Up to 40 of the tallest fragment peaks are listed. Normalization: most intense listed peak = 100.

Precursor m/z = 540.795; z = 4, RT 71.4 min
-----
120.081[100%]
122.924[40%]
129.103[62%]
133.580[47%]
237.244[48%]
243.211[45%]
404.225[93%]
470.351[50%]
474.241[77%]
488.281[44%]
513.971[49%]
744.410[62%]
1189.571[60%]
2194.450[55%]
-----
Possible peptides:
  DTTKNLAAAAVEKGTTAIGTAR [0.60]
Measured neutral mass: 2159.151 Da
What each peak is: y(4) (404.225); y(16)++ (744.410); y(10)++ (488.281)

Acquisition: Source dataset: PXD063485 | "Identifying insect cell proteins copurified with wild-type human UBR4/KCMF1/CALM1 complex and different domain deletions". The sample analysed here came from Trichoplusia ni. The protein sample was treated with Asp-N for digestion. Peptides were fragmented with HCD and the spectra were recorded on Orbitrap Exploris 480.